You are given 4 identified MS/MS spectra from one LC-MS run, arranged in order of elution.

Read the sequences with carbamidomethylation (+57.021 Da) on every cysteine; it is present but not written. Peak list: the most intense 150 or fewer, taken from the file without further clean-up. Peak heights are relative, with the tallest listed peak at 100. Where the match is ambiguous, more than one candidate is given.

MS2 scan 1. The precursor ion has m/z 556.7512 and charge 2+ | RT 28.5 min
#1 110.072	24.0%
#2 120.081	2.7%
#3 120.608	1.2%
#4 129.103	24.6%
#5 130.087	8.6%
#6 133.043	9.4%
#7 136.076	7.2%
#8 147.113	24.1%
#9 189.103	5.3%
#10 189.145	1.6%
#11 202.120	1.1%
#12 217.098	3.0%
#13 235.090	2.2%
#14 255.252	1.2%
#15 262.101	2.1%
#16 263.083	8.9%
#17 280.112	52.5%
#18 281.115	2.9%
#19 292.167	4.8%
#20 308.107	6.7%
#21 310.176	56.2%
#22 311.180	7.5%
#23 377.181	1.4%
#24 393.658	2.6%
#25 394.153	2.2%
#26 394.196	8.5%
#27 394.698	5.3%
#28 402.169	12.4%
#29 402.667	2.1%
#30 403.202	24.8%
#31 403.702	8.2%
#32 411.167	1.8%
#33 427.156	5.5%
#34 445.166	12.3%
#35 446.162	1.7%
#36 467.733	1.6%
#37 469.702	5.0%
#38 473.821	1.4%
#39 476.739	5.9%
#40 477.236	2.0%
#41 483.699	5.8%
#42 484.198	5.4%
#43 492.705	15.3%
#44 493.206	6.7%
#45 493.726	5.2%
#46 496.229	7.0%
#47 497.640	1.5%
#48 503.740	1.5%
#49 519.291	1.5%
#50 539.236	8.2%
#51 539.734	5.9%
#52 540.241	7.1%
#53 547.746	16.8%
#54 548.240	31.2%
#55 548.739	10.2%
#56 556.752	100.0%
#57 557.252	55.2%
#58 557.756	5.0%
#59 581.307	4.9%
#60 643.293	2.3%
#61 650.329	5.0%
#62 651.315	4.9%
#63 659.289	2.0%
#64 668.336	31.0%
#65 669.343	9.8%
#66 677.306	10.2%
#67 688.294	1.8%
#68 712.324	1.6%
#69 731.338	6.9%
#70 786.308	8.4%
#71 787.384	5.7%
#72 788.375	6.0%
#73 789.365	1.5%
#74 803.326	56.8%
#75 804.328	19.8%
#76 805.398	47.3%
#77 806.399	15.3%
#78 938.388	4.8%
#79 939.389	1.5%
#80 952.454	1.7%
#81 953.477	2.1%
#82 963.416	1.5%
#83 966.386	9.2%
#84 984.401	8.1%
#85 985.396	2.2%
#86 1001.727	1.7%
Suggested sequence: CFHSRDYK - 0.99
Elemental formula: C48H69N15O14S; Calculated monoisotopic mass: 1111.4869 Da; Neutral mass: 1111.488 Da
Marked peaks: 110.072 = imm H; 120.081 = imm F; 129.103 = y1-18; 130.087 = y1-17; 133.043 = a1; 136.076 = imm Y; 147.113 = y1; 280.112 = a2; 281.115 = a2+i; 292.167 = y2-18; 308.107 = b2; 310.176 = y2; 311.180 = y2+i; 393.658 = b6-17^2; 394.196 = y6-18^2; 394.698 = y6-18^2+i; 402.169 = b6^2; 402.667 = b6^2+i; 403.202 = y6^2; 403.702 = y6^2+i; 427.156 = b3-18; 445.166 = b3; 467.733 = y7-18^2; 476.739 = y7^2; 477.236 = y7^2+i; 483.699 = b7^2; 484.198 = b7^2+i; 496.229 = HSRD internal; 547.746 = prec-18^2; 548.240 = prec-17^2; 548.739 = prec-17^2+i; 556.752 = prec^2; 557.252 = prec^2+i; 557.756 = prec^2+2i; 581.307 = y4; 650.329 = y5-18; 651.315 = y5-17; 668.336 = y5; 669.343 = y5+i; 688.294 = b5; 786.308 = b6-17; 787.384 = y6-18; 788.375 = y6-17; 803.326 = b6; 804.328 = b6+i; 805.398 = y6; 806.399 = y6+i; 952.454 = y7; 966.386 = b7

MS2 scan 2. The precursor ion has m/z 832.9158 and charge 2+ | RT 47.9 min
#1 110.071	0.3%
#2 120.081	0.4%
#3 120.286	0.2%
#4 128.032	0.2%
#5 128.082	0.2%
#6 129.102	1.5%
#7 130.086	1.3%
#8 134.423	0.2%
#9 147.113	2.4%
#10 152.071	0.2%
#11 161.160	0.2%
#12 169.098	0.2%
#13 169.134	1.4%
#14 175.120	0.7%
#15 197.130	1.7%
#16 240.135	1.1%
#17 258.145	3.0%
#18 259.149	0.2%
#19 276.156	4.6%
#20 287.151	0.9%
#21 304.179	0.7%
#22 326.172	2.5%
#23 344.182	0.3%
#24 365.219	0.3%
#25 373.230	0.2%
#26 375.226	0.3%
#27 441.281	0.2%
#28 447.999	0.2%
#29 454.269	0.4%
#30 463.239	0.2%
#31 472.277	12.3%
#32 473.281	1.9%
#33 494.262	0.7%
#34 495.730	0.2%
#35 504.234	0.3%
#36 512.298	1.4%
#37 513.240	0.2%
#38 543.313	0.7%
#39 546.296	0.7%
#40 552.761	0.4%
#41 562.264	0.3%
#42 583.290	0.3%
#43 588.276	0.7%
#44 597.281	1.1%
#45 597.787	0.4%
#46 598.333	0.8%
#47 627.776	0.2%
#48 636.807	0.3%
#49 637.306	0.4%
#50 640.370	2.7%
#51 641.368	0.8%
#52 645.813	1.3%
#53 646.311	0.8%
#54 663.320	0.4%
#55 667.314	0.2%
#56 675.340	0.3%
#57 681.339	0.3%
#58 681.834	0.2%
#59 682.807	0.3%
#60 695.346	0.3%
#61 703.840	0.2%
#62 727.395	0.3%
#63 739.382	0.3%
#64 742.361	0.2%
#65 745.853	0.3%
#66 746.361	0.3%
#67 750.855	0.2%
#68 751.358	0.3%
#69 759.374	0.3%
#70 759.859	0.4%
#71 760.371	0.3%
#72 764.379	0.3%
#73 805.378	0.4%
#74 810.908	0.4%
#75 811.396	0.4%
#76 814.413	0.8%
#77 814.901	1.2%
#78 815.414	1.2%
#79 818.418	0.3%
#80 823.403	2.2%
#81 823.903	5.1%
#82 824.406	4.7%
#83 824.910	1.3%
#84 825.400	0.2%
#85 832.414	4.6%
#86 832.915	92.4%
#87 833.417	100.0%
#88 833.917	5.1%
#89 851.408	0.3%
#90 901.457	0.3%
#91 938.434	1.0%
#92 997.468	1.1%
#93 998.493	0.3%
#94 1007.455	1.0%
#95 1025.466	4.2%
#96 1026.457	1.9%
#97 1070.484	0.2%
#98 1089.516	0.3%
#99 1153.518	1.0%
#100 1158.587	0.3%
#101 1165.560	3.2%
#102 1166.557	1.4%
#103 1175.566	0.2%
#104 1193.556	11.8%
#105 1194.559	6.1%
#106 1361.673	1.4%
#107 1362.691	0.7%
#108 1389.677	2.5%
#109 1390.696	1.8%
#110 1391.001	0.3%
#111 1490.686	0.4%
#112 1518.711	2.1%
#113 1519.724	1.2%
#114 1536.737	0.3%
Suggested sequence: FRQGSSTSSSPAPVEK - 0.99
Elemental formula: C70H113N21O26; Calculated monoisotopic mass: 1663.8166 Da; Neutral mass: 1663.817 Da
Marked peaks: 120.081 = imm F; 129.102 = y1-18; 130.086 = y1-17; 147.113 = y1; 169.098 = PA internal; 169.134 = PV-28 internal; 197.130 = PV internal; 258.145 = y2-18; 259.149 = y2-18+i; 276.156 = y2; 287.151 = b2-17; 304.179 = b2; 326.172 = PVE internal; 365.219 = PAPV internal; 375.226 = y3; 454.269 = y4-18; 472.277 = y4; 473.281 = y4+i; 494.262 = PAPVE internal; 504.234 = b10-18^2; 513.240 = b10^2; 543.313 = y5; 552.761 = b11-18^2; 588.276 = b12-18^2; 597.281 = b12^2; 597.787 = b12^2+i; 636.807 = b13-18^2; 637.306 = b13-17^2; 640.370 = y6; 641.368 = y6+i; 645.813 = b13^2; 646.311 = b13^2+i; 663.320 = b6; 681.339 = y14^2; 681.834 = y14^2+i; 695.346 = b14^2; 727.395 = y7; 746.361 = b7-18; 750.855 = b15-18^2; 751.358 = b15-17^2; 759.374 = y15^2; 759.859 = b15^2; 764.379 = b7; 823.403 = a8; 823.903 = prec-18^2; 824.406 = prec-18^2+i; 824.910 = prec-18^2+2i; 832.915 = prec^2; 833.417 = prec^2+i; 833.917 = prec^2+2i; 851.408 = b8; 901.457 = y9; 938.434 = b9; 997.468 = a10; 1007.455 = b10-18; 1025.466 = b10; 1158.587 = y12-18; 1165.560 = a12; 1166.557 = a12+i; 1175.566 = b12-18; 1193.556 = b12; 1194.559 = b12+i; 1361.673 = y14; 1389.677 = b14; 1518.711 = b15; 1519.724 = b15+i

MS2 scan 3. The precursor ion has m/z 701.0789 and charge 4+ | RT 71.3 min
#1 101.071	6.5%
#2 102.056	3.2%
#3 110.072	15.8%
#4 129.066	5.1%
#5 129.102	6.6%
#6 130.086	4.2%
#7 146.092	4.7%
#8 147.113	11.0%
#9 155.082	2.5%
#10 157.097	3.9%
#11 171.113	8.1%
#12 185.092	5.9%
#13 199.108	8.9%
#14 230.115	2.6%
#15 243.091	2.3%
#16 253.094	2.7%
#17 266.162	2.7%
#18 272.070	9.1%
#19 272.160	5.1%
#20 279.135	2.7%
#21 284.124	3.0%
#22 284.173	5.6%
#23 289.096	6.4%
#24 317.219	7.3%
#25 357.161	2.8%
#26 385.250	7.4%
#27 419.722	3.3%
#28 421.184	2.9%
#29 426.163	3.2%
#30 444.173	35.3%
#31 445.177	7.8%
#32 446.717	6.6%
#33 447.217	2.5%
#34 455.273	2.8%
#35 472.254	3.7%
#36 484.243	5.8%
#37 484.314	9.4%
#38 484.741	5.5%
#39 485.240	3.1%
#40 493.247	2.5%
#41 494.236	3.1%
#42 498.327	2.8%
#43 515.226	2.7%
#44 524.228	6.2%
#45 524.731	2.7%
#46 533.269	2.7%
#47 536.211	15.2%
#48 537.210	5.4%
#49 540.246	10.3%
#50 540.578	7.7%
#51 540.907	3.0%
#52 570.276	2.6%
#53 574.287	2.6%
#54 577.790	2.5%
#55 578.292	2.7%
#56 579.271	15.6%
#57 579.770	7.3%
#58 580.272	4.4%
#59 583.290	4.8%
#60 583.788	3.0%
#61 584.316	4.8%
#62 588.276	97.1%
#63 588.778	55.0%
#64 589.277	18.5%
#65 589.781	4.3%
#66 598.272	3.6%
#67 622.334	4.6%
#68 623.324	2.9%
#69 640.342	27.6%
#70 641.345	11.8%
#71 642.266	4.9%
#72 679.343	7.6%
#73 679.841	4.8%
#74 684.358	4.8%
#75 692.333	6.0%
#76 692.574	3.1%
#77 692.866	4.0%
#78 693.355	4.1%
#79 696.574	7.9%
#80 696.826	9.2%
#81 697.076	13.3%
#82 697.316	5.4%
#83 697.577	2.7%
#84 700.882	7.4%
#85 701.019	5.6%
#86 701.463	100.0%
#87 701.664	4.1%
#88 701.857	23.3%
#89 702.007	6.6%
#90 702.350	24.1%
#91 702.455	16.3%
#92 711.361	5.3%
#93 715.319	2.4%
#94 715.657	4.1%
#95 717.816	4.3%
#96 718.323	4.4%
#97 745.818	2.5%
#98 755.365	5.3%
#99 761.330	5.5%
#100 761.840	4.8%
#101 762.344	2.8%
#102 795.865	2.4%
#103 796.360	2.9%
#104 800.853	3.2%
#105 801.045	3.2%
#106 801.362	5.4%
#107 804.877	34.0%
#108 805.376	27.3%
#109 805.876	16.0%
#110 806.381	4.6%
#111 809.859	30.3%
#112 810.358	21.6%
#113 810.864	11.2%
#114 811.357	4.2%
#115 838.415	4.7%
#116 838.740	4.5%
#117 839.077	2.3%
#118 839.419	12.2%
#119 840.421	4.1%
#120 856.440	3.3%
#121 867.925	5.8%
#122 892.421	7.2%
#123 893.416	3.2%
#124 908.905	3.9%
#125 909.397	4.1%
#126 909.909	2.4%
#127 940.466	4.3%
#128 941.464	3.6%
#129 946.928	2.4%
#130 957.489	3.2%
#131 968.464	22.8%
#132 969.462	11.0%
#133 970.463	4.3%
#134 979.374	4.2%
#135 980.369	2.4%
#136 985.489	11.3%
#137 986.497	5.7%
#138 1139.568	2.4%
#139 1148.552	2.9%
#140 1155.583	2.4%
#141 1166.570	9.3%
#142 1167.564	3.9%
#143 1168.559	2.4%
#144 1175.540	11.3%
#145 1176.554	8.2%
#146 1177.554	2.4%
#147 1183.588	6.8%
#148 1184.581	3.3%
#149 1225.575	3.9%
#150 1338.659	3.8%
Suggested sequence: QCIGRLQEPTPSSGDPGEHDPASTHK - 0.99
Elemental formula: C115H181N37O43S; Calculated monoisotopic mass: 2800.2835 Da; Neutral mass: 2800.286 Da
Marked peaks: 101.071 = a1; 102.056 = imm E; 110.072 = imm H; 129.102 = y1-18; 130.086 = y1-17; 147.113 = y1; 155.082 = PG internal; 157.097 = PS-28 internal; 171.113 = IG internal; 185.092 = PS internal; 199.108 = PT internal; 253.094 = HD internal; 266.162 = y2-18; 272.070 = b2-17; 284.124 = PGE internal; 284.173 = y2; 289.096 = b2; 419.722 = b7-18^2; 421.184 = PGEH internal; 444.173 = PSSGD internal; 445.177 = PSSGD internal+i; 446.717 = y8^2; 447.217 = y8^2+i; 455.273 = GRLQ internal; 472.254 = y4; 484.243 = b8-18^2; 484.741 = b8-18^2+i; 485.240 = b8-18^2+2i; 493.247 = b8^2; 494.236 = PASTH internal; 536.211 = PGEHD internal; 537.210 = PGEHD internal+i; 540.246 = y16^3; 540.578 = y16^3+i; 540.907 = y16^3+2i; 579.271 = y11-18^2; 579.770 = y11-18^2+i; 580.272 = y11-18^2+2i; 583.290 = b10-18^2; 583.788 = b10-18^2+i; 588.276 = y11^2; 588.778 = y11^2+i; 589.277 = y11^2+2i; 589.781 = y11^2+3i; 598.272 = b5-17; 622.334 = y6-18; 640.342 = y6; 641.345 = y6+i; 696.574 = prec-18^4; 696.826 = prec-17^4; 697.076 = prec-17^4+i; 711.361 = b6-17; 717.816 = y14^2; 718.323 = y14^2+i; 755.365 = y7; 761.330 = y15^2; 800.853 = y16-18^2; 801.362 = y16-18^2+i; 804.877 = b15-18^2; 805.376 = b15-18^2+i; 805.876 = b15-18^2+2i; 806.381 = b15-18^2+3i; 809.859 = y16^2; 810.358 = y16^2+i; 810.864 = y16^2+2i; 838.415 = y24^3; 839.419 = b7-17; 840.421 = b7-17+i; 856.440 = b7; 892.421 = y8; 908.905 = y18^2; 946.928 = b18-17^2; 957.489 = a8; 968.464 = b8-17; 969.462 = b8-17+i; 970.463 = b8-17+2i; 985.489 = b8; 986.497 = b8+i; 1166.570 = b10-17; 1167.564 = b10-17+i; 1168.559 = b10-17+2i; 1175.540 = y11; 1183.588 = b10; 1184.581 = b10+i

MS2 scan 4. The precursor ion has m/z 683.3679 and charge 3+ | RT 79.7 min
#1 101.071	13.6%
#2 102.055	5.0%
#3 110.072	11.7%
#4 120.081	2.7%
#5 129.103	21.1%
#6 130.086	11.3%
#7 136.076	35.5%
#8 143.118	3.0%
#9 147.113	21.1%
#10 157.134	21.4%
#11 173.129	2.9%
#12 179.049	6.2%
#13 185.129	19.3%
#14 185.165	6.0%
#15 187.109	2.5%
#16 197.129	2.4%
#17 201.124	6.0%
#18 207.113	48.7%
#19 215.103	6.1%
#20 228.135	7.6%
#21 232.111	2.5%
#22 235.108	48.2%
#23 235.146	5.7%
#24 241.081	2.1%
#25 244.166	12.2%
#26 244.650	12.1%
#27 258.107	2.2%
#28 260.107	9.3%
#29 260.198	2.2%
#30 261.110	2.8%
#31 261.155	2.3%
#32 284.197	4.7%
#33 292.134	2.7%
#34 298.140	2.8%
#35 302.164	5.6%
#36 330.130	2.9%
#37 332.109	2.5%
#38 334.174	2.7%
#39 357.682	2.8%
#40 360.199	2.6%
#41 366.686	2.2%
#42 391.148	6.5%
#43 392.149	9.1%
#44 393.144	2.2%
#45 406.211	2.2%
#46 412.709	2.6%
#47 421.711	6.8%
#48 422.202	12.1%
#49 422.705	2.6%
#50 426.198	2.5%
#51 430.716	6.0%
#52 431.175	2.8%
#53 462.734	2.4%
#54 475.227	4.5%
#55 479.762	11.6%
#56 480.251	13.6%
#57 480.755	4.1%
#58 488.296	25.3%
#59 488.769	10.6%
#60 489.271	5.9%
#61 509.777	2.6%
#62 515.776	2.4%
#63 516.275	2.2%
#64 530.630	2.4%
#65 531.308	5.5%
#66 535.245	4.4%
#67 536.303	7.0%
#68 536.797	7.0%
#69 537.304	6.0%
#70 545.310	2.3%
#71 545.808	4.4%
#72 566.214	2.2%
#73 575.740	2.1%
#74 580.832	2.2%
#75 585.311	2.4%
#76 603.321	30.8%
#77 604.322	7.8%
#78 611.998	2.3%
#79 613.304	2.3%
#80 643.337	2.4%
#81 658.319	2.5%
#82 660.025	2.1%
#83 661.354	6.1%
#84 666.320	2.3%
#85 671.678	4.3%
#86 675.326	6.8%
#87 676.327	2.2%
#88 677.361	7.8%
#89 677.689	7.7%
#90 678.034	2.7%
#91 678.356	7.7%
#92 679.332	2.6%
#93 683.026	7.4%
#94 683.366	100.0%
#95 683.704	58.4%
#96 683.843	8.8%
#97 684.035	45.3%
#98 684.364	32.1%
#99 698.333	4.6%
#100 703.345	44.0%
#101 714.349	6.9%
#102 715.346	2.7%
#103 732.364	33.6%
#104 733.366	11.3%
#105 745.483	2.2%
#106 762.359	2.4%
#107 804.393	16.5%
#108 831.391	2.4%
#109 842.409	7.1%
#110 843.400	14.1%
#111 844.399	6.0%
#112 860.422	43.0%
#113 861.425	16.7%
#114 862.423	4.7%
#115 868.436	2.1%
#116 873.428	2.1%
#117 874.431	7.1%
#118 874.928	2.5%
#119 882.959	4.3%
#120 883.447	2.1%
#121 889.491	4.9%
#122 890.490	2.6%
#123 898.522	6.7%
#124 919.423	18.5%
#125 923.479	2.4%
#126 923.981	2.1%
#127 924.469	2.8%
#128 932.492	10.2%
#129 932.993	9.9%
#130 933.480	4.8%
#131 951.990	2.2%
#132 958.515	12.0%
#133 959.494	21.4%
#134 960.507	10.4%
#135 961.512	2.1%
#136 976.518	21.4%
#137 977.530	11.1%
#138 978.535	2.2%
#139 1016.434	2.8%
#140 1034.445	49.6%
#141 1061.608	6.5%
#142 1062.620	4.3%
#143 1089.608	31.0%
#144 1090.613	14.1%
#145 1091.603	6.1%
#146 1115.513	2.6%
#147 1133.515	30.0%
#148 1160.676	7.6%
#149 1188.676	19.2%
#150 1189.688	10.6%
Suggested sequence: ALVQRTGYSLVQEN(deam)GQRK - 0.99
Elemental formula: C87H146N28O29; Calculated monoisotopic mass: 2047.0811 Da; Neutral mass: 2047.082 Da
Marked peaks: 101.071 = imm Q; 102.055 = imm E; 129.103 = y1-18; 130.086 = y1-17; 136.076 = imm Y; 147.113 = y1; 157.134 = a2; 173.129 = SL-28 internal; 185.129 = b2; 201.124 = SL internal; 228.135 = VQ internal; 244.650 = y4^2; 258.107 = QE internal; 284.197 = b3; 302.164 = y5^2; 357.682 = y6-18^2; 366.686 = y6^2; 421.711 = y7-18^2; 422.202 = y7-17^2; 422.705 = y7-17^2+i; 430.716 = y7^2; 479.762 = b9-18^2; 480.251 = y8^2; 480.755 = y8^2+i; 488.296 = y4; 488.769 = b9^2; 489.271 = b9^2+i; 536.303 = b10-18^2; 536.797 = y9^2; 537.304 = y9^2+i; 545.310 = b10^2; 603.321 = y5; 604.322 = y5+i; 677.361 = prec-18^3; 677.689 = prec-18^3+i; 683.366 = prec^3; 683.704 = prec^3+i; 684.035 = prec^3+2i; 684.364 = prec^3+3i; 714.349 = y6-18; 715.346 = y6-18+i; 732.364 = y6; 733.366 = y6+i; 842.409 = y7-18; 843.400 = y7-17; 844.399 = y7-17+i; 860.422 = y7; 861.425 = y7+i; 862.423 = y7+2i; 874.431 = y15-17^2; 874.928 = y15-17^2+i; 882.959 = y15^2; 889.491 = b8; 890.490 = b8+i; 923.479 = y16-18^2; 923.981 = y16-18^2+i; 932.492 = y16^2; 932.993 = y16^2+i; 958.515 = b9-18; 959.494 = y8; 976.518 = b9; 977.530 = b9+i; 978.535 = b9+2i; 1061.608 = a10; 1062.620 = a10+i; 1089.608 = b10; 1090.613 = b10+i; 1160.676 = a11; 1188.676 = b11; 1189.688 = b11+i

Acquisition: This sample is of Homo sapiens origin. Recorded for this sample: method: Q Exactive, LC-MS/MS. Digestion: trypsin. Ions fragmented via HCD.